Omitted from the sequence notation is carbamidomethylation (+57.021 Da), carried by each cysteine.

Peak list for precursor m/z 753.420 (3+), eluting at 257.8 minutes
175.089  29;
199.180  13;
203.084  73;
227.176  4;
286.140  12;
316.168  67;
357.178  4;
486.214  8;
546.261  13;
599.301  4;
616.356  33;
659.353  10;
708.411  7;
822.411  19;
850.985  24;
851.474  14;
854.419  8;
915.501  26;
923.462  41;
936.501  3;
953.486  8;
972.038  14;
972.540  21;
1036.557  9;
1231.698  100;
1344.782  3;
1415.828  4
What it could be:
#1 MALLEADVALPVVKDFVNSVK: strong
PTMs: none | Molecular formula: C103H172N24O30S | Intensity explained: 77% | Taxon: Pseudomonas putida
Annotation: 936.501 [y8]; 1231.698 [y11]; 616.356 [y11^2+]; 1344.782 [y12]; 1415.828 [y13]; 708.411 [y13^2+]; 850.985 [y16^2+]; 915.501 [y17^2+]; 972.038 [y18^2+]; 203.084 [b2]; 316.168 [b3]; 175.089 [a2]; 199.180 [int. LL-CO]; 227.176 [int. LL]; 286.140 [int. ADV]; 357.178 [int. ADVA]; 972.540 [y18^2+ isotope]
Likely co-fragmented peptide: LGSPEGELAVAQAITYLACAPK, charge 3, m/z 753.73; its peaks: 659.353 [y6]; 822.411 [y7]; 854.419 [b9]; 923.462 [y8]; 953.486 [b10]

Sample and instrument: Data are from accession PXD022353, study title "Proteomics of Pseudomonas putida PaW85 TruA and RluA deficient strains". The sample was prepared from Pseudomonas putida KT2440. Recorded for this sample: strain: PaW85 (KT2440 isogenic); material: whole cells; genotype: wild type; medium: M9 glucose + casamino acids; time: mid-log phase. The digest was prepared with trypsin. Instrument = LTQ Orbitrap XL.